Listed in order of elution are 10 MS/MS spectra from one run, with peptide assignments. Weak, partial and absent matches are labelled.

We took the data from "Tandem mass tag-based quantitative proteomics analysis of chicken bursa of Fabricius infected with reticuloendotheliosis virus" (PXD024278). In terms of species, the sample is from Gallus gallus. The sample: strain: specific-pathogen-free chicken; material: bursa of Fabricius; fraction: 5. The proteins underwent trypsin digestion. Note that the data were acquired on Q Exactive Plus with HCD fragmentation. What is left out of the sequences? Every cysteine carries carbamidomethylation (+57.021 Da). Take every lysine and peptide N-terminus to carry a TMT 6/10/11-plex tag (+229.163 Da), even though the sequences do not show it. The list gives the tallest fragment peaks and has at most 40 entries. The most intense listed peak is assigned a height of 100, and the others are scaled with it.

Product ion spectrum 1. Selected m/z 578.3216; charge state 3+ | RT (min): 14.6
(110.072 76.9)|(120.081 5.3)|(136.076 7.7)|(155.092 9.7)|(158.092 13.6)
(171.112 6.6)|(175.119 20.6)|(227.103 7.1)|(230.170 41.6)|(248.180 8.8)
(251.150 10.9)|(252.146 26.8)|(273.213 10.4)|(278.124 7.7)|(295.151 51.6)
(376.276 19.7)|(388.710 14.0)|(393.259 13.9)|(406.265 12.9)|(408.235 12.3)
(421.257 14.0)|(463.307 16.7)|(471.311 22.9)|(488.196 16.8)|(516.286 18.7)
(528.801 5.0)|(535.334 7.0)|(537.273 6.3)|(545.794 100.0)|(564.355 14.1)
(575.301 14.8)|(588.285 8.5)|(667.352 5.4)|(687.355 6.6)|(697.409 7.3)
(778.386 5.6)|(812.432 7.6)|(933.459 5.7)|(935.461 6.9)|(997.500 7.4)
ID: LQPEDTQQTSK
Estimated probability: 90%
Elemental formula: C68[13C]8H127N17[15N]2O26
Ions assigned: 230.170 is cleaved tag, 376.276 is y_1, 463.307 is y_2, 471.311 is b_2, 564.355 is y_3, 697.409 is b_4, 812.432 is b_5

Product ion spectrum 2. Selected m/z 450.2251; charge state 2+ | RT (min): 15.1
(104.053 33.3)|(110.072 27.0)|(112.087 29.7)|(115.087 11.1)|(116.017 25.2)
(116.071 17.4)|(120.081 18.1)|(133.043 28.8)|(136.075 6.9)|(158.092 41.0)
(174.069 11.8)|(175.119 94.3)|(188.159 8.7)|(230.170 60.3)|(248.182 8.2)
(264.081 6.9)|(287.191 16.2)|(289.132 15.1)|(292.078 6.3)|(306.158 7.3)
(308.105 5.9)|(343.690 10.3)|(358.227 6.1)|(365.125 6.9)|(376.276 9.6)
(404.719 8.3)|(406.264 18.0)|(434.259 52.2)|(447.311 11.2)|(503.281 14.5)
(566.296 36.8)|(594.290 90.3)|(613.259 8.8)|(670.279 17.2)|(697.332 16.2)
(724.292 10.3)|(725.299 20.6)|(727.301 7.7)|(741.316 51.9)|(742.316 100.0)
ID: unknown

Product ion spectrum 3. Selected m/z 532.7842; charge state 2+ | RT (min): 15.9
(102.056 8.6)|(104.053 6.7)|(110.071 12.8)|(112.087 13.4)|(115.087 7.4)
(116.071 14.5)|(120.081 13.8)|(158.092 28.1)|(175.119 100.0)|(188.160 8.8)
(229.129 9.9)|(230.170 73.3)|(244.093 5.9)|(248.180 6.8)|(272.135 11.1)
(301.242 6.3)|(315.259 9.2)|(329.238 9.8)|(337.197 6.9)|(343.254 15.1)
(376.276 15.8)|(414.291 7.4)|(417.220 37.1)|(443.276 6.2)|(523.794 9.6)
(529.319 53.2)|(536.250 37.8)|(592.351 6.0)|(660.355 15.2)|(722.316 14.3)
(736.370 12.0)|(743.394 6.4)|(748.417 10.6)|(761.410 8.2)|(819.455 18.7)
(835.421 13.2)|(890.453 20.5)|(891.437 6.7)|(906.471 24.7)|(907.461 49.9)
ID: LADMTER
Estimated probability: 85%
Elemental formula: C41[13C]4H78N11[15N]O15S
Ions assigned: 102.056 is immonium E, 104.053 is immonium M, 112.087 is immonium R-NH3, 158.092 is y_1-NH3, 175.119 is y_1, 230.170 is cleaved tag, 315.259 is a_1, 343.254 is b_1, 414.291 is b_2, 529.319 is b_3, 536.250 is y_4, 660.355 is b_4, 722.316 is y_6, 743.394 is b_5-H2O, 761.410 is b_5, 890.453 is b_6

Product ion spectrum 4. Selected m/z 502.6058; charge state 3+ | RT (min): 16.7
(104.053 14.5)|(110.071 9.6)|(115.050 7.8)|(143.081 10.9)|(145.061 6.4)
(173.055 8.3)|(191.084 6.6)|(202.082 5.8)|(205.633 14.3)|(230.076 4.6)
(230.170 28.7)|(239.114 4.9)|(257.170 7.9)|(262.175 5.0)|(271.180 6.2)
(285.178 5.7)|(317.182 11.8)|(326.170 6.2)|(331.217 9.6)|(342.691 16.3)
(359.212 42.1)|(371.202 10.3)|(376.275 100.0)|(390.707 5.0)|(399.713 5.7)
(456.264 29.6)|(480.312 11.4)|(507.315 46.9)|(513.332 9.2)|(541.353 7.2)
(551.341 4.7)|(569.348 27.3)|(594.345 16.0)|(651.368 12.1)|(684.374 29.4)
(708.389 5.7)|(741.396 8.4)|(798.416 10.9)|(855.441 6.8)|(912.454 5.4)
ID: unassigned

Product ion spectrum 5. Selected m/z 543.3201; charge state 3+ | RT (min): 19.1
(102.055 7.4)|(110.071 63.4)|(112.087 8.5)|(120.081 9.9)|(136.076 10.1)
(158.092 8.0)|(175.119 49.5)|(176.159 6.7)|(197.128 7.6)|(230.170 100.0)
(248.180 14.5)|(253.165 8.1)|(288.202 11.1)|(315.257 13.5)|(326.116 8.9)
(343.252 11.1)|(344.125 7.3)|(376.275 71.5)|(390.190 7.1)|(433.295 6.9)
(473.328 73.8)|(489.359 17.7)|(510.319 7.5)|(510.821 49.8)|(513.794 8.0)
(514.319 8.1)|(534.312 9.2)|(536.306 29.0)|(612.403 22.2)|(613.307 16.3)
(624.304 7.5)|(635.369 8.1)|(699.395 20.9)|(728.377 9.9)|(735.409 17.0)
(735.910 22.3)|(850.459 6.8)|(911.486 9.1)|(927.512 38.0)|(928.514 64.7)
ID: no reliable match

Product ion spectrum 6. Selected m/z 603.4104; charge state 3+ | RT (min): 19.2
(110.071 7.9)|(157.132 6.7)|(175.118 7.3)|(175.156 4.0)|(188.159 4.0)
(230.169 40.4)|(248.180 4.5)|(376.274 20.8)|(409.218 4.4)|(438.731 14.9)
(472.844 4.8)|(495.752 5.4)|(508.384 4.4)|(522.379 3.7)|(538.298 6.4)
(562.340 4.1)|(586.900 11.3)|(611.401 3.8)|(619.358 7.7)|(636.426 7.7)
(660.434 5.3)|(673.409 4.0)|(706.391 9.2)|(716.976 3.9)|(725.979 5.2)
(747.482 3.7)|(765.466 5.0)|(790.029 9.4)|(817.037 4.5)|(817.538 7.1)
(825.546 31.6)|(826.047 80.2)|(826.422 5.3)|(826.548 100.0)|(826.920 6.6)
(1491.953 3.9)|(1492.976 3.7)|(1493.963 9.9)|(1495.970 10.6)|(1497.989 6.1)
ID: unknown

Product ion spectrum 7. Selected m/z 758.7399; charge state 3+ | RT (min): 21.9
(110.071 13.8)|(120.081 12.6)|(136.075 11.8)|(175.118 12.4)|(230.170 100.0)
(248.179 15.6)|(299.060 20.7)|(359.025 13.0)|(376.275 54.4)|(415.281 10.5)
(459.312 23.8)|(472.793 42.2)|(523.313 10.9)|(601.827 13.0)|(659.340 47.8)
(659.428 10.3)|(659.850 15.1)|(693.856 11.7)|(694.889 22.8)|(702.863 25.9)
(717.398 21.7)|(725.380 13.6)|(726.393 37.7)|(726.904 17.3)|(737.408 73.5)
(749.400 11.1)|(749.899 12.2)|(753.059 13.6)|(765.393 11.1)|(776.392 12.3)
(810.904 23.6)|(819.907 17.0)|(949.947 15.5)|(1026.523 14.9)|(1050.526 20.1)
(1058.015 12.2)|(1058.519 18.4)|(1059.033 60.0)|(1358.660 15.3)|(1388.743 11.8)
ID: KIEDEEDSFSIM[Oxidation]K
Estimated probability: 85%
Elemental formula: C91[13C]12H167N18[15N]3O33S
Ions assigned: 120.081 is immonium F, 230.170 is cleaved tag, 376.275 is y_1, 415.281 is b_3++, 459.312 is y_2-CH4SO, 472.793 is b_4++, 523.313 is y_2, 601.827 is b_6++, 659.340 is b_7++, 659.428 is y_4-CH4SO, 693.856 is b_8-H2O++, 702.863 is b_8++, 737.408 is parent-CH4SO+++, 753.059 is parent-NH3+++, 776.392 is b_9++, 810.904 is b_10-H2O++, 819.907 is b_10++

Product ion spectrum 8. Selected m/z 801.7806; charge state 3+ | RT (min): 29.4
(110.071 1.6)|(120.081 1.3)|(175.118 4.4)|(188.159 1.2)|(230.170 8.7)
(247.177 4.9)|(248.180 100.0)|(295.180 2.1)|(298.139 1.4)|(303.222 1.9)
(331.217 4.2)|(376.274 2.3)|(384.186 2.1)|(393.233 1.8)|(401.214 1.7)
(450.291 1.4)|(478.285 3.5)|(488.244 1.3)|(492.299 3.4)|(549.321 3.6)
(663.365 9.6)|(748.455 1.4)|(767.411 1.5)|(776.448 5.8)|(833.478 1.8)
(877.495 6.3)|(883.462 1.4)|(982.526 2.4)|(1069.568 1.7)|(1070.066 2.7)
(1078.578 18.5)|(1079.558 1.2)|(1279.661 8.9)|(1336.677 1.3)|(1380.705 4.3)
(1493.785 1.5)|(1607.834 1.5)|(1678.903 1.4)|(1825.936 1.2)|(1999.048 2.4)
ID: no reliable match

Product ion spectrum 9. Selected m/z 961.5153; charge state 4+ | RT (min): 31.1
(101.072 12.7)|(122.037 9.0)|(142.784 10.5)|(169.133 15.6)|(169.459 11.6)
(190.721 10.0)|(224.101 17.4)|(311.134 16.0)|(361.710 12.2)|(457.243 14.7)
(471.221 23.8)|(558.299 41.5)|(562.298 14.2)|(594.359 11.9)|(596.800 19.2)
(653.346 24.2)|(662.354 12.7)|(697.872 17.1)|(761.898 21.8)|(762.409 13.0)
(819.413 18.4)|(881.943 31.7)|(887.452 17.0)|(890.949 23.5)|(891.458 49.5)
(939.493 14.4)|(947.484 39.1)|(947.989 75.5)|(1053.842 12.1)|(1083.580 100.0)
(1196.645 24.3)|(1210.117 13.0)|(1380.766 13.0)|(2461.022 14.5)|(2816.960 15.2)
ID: GAVHQLCQSLAGANSGLPSGSAAVAILPVTLDTPANR
Estimated probability: 90%
Elemental formula: C162[13C]4H277N48[15N]O53S
Ions assigned: 101.072 is immonium Q, 361.710 is b_5++, 457.243 is y_4, 471.221 is int(PSGSAA), 558.299 is y_5, 562.298 is b_8++, 594.359 is b_4, 596.800 is b_9-H2O++, 653.346 is b_10-H2O++, 662.354 is b_10++, 697.872 is b_11++, 761.898 is b_13++, 881.943 is b_16-H2O++, 887.452 is y_8, 890.949 is b_16++, 891.458 is b_16++ M+1, 947.484 is b_17++, 947.989 is b_17++ M+1, 1083.580 is y_10, 1196.645 is y_11, 1380.766 is y_13

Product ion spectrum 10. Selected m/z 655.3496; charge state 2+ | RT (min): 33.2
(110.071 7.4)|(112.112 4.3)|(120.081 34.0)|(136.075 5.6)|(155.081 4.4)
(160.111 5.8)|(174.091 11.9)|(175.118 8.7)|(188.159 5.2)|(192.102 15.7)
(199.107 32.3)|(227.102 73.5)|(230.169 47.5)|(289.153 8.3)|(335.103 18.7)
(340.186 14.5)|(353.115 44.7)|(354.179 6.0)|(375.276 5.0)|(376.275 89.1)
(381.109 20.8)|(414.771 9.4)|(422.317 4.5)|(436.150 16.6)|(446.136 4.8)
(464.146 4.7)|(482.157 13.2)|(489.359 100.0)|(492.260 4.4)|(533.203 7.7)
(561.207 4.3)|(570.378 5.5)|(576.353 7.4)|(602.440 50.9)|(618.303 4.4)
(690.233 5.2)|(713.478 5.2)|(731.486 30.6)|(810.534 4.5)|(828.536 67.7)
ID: unassigned